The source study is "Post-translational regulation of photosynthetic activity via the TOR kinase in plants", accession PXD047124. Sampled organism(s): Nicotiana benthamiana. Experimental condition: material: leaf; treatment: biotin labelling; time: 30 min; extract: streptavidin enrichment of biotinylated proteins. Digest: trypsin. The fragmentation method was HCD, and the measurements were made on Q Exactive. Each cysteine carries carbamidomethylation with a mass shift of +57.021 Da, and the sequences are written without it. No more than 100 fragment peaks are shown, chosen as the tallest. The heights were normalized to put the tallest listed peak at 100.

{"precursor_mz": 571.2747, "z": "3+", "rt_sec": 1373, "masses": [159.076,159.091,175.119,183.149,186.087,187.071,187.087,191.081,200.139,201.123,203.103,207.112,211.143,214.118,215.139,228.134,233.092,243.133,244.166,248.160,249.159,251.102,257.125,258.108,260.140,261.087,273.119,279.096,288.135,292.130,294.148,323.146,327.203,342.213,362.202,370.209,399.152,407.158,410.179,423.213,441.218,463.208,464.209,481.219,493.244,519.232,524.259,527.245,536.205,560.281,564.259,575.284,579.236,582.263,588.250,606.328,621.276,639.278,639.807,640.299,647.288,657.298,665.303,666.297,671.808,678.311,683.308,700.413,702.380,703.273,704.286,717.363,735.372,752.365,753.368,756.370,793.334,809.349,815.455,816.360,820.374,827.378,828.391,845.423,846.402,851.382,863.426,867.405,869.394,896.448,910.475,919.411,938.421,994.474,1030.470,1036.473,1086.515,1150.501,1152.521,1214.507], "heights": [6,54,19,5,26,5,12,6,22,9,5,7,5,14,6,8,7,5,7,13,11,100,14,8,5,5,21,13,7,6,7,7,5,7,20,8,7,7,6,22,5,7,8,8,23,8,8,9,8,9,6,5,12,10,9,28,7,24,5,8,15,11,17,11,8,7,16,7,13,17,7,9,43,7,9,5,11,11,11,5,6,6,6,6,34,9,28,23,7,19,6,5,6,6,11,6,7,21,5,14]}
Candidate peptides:
#1 AANIKPDADIDM[+15.9949]FM[+15.9949]K, 0.90
Modifications: oxidation on M12 and oxidation on M14 | Elemental formula: C73H118N18O25S2 | Calculated monoisotopic mass: 1710.7957 Da | Error: +3.8 ppm | Share of listed intensity explained: 14% | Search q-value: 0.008 | Residues whose order the peaks leave open: A1-N3, P6-D9, M14-K15
Marked peaks:
m/z 639.278: y5-CH4SO
m/z 1150.501: y10-CH4SO
m/z 896.448: b9
m/z 703.273: y5
m/z 257.125: b3
m/z 1214.507: y10
m/z 588.250: y4
m/z 370.209: b4
m/z 671.808: y11 2+
m/z 342.213: a4
m/z 752.365: y6-CH4SO
m/z 294.148: y2
m/z 441.218: y3
m/z 639.807: y11-CH4SO 2+
m/z 816.360: y6
Likely also present: DYQELMNTK, charge 2, m/z 571.26; its peaks: y2 248.160, b2 279.096, y3 362.202, b3 407.158, y4 493.244, y5 606.328, y6 735.372, y7 863.426